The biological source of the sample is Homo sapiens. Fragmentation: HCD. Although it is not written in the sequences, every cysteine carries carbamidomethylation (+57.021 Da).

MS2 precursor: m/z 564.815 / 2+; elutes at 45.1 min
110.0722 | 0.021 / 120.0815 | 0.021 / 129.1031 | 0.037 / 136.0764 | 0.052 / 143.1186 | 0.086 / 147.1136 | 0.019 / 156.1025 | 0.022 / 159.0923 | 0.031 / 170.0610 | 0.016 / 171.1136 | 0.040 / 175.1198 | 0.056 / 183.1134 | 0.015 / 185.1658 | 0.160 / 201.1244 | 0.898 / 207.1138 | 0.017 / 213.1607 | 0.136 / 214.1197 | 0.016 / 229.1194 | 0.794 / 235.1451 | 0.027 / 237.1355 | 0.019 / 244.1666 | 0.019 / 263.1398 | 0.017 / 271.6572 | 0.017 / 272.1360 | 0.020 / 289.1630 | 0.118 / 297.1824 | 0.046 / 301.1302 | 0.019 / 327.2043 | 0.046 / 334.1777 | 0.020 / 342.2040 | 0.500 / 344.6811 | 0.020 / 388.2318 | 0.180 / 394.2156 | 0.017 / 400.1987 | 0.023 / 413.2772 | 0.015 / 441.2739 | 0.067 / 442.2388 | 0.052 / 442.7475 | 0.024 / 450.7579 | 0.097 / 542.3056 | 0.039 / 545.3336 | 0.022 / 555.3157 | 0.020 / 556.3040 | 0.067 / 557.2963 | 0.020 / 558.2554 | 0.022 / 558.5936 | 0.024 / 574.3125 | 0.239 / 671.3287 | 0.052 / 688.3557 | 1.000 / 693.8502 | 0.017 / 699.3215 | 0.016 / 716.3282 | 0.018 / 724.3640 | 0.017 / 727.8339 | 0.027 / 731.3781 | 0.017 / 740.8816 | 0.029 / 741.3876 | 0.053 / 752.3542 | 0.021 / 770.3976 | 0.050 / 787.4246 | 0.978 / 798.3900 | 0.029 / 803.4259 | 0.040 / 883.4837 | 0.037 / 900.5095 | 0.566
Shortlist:
1) DIIVNWVNR | high, 99%
PTMs: none
Intensity explained: 86%
From protein: Plastin-3 (PLS3, P13797)
Residues whose order the peaks leave open: D1-I2
Explained peaks: y1 +R = 175.1198 | y2 +N = 289.1630 | y3 +V = 388.2318 | y4 +W = 574.3125 | y5 +N = 688.3557 | y5(2+) = 344.6811 | y6 +V = 787.4246 | y6(2+) = 394.2156 | y7 +I = 900.5095 | y7(2+) = 450.7579 | b2 +DI = 229.1194 | b3 +I = 342.2040 | b4 +V = 441.2739 | b5 +N = 555.3157 | y2-NH3 = 272.1360 | y5-NH3 = 671.3287 | y6-NH3 = 770.3976 | y7-NH3 = 883.4837 | b6-NH3 = 724.3640 | a2 = 201.1244 | a4 = 413.2772 | prec-NH3(2+) = 556.3040 | int. IV-CO = 185.1658 | int. IV = 213.1607 | int. VN = 214.1197 | int. NW = 301.1302 | int. IVN = 327.2043 | int. VNW = 400.1987 | W immonium = 159.0923